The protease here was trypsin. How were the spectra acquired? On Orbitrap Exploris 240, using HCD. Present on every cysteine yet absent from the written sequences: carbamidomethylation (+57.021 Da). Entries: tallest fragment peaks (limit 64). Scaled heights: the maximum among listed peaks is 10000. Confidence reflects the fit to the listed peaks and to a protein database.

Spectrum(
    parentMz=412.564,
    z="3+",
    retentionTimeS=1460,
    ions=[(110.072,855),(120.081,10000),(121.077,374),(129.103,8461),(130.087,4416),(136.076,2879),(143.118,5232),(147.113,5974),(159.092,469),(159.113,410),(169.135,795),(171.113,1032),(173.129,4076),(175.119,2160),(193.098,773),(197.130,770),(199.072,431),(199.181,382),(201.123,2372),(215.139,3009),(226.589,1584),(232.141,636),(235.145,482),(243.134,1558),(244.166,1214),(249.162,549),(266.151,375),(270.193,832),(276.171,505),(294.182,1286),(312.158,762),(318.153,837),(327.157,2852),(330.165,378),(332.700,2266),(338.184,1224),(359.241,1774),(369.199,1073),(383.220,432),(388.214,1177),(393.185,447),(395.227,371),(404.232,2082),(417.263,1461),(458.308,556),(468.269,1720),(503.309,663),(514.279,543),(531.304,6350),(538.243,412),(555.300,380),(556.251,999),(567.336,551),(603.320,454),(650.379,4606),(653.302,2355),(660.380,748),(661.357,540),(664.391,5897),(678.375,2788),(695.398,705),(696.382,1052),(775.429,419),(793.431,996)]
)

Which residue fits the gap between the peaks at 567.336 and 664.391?
The gap amounts to 97.055; the matching residue is proline (P) at residue mass 97.053.

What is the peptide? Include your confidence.
- IESLEPVVHGR	almost certain, 99%

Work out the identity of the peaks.
110.072 -> Imm-H | 175.119 -> y1 | 215.139 -> a2 | 232.141 -> y2 | 243.134 -> b2 | 312.158 -> b3-H2O | 330.165 -> b3 | 332.700 -> y6++ | 369.199 -> y3 | 388.214 -> y7-H2O++ | 468.269 -> y4 | 567.336 -> y5 | 664.391 -> y6 | 775.429 -> y7-H2O | 793.431 -> y7